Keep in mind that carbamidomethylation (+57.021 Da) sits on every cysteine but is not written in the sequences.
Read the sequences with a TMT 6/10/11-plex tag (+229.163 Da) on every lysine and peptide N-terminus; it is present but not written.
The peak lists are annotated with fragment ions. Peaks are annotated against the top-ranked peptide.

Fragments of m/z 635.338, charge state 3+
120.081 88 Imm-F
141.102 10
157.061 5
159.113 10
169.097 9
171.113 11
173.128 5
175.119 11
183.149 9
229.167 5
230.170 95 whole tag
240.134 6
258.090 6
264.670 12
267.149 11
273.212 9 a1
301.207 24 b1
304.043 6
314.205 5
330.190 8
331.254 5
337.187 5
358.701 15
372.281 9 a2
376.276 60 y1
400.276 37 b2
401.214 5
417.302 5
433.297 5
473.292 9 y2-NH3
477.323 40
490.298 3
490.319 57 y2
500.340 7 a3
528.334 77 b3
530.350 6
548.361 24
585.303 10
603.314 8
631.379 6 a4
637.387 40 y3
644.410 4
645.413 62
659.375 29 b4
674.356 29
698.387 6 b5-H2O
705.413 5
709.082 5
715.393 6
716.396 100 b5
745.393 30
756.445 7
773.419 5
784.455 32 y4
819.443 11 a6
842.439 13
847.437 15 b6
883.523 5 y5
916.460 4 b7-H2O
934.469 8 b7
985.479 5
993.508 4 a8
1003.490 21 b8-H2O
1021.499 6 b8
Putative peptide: AVQMGMSSVFFNK
Confidence: strong
Formula: C80[13C]8H140N18[15N]2O22S2 | Calculated mass: 1903.0102 Da | Matched intensity: 64% | Bonds covered: 12 of 12 | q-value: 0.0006 | Source protein: Cytosolic 10-formyltetrahydrofolate dehydrogenase (Aldh1l1, Q8R0Y6) | Protein's organism: Mus musculus | Residues the ladder does not order: none

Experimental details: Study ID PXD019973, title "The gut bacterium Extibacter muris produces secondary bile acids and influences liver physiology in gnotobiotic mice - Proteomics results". The origin of the sample is Mus musculus. Sample conditions: material: liver. Proteolysis: trypsin. The spectra were recorded on Q Exactive HF.